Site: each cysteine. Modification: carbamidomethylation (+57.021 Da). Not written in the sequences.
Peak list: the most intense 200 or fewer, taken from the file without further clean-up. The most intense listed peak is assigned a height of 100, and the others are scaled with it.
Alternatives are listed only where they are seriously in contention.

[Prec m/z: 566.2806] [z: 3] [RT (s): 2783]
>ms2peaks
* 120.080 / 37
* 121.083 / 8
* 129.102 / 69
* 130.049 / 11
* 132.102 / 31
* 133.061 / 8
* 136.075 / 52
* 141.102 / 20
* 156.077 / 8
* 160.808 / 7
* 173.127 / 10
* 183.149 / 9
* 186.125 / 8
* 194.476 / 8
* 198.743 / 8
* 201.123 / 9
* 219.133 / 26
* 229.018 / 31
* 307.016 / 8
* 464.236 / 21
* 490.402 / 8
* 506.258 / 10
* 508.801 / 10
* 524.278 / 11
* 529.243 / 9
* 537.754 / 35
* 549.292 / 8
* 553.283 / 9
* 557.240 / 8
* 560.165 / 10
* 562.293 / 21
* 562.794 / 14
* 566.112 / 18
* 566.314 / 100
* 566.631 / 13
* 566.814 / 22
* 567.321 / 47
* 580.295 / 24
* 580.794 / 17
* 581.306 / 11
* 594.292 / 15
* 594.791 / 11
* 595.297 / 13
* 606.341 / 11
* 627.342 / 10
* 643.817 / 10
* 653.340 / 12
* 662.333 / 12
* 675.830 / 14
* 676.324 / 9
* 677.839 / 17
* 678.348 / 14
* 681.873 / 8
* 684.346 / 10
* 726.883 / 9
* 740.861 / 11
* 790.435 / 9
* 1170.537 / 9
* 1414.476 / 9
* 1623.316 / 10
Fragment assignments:
- 132.10: y1
- 219.13: y2
- 464.24: b8^2+
- 537.75: b9^2+
- 594.29: b10^2+
- 675.83: b11^2+
- 201.12: y2-H2O
- 529.24: b9-NH3^2+
- 136.08: immonium Y
- 594.79: b10^2+ M+1
- 595.30: b10^2+ M+2
Top hit: KRNVEGQDM(ox)LYQSL, probability 90%
Modifications: oxidation on M9; Elemental formula: C71H117N21O25S; Precursor error: -3.0 ppm; Backbone bonds with an ion: 6 of 13; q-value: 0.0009; Measured neutral mass: 1695.820 Da; Order taken from the database: K1-D8

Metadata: The sample under study is from Homo sapiens. Recorded for this sample: material: frontal cortex; clinical group: Alzheimer's disease. Proteins were subjected to digestion with Lys-N. Fragmentation was carried out by HCD, with Orbitrap Eclipse as the instrument.